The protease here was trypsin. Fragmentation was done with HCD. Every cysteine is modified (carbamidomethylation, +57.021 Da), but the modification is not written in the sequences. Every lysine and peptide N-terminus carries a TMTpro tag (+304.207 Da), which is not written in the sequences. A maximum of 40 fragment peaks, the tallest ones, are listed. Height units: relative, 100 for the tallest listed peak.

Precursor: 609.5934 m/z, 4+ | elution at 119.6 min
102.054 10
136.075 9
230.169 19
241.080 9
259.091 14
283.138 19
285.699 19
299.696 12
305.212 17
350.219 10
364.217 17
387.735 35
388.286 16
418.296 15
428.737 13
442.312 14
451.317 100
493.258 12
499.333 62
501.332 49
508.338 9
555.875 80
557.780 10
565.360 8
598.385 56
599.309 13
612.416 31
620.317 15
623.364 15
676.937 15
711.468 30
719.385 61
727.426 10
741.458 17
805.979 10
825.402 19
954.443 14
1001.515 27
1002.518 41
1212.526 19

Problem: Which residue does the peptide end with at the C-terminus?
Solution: K, that is, lysine.

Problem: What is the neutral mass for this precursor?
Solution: M = (m/z − 1.00728) × 4 = 2434.344 Da.

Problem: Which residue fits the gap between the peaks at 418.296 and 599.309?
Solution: The difference is 181.013, which corresponds to threonine (T) with phosphorylation, residue mass 181.014.

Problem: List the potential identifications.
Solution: LT[Phospho]PEEEEILNKK
Certainty: 0.99

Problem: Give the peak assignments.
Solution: 102.05 = imm(E) | 241.08 = internal EE-H2O | 259.09 = internal EE | 305.21 = intact tag | 418.30 = b1 | 442.31 = y2(2+) | 451.32 = y1 | 499.33 = y3(2+) | 501.33 = b2-H3PO4 | 555.88 = y4(2+) | 598.39 = b3-H3PO4 | 599.31 = b2 | 612.42 = y5(2+) | 676.94 = y6(2+) | 727.43 = b4-H3PO4 | 741.46 = y7(2+) | 805.98 = y8(2+) | 825.40 = b4 | 954.44 = b5 | 1212.53 = b7